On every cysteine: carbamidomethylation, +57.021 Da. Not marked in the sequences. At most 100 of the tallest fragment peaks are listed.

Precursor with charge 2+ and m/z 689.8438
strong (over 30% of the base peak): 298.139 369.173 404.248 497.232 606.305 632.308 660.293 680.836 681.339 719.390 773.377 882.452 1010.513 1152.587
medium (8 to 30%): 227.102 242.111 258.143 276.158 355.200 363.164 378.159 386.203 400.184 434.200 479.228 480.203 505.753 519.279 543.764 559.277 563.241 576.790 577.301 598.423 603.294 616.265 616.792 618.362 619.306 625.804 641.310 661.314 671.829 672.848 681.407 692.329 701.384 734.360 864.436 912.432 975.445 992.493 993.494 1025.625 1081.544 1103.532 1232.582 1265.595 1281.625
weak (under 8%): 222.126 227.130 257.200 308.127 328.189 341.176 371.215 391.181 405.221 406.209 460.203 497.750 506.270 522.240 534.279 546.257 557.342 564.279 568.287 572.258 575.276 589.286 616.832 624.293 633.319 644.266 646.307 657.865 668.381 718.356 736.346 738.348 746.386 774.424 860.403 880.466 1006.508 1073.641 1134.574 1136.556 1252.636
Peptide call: PEAAQYISDKEK [firm, 99%]
Elemental formula: C60H95N15O22
Intensity explained: 71%
Cleavages seen: 11 of 11
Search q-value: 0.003
Measured neutral mass: 1377.673 Da
Order not fixed by the main ion series: none
Marked peaks:
b2	227.102
y2-H2O	258.143
y2	276.158
b3	298.139
AQY internal	363.164
b4	369.173
EAAQ internal	400.184
y3	404.248
AAQY internal	434.200
SDKE internal	460.203
b5-H2O	479.228
b5-NH3	480.203
b5	497.232
y8^2+	505.753
y4	519.279
b10-NH3^2+	543.764
y10-NH3^2+	568.287
y10^2+	576.790
y5-NH3	589.286
y5	606.305
b11^2+	616.792
y11-H2O^2+	632.308
y11^2+	641.310
b6	660.293
precursor-H2O^2+	680.836
precursor-NH3^2+	681.339
y6-H2O	701.384
y6	719.390
b7	773.377
b8	860.403
y7-H2O	864.436
y7	882.452
b9	975.445
y8-H2O	992.493
y8-NH3	993.494
y8	1010.513
y9	1081.544
b10	1103.532
y10-H2O	1134.574
y10	1152.587
b11	1232.582
y11	1281.625

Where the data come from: Organism(s): Flavobacterium sp. F52. Protein cleavage by trypsin. Instrument for these spectra: Orbitrap Fusion.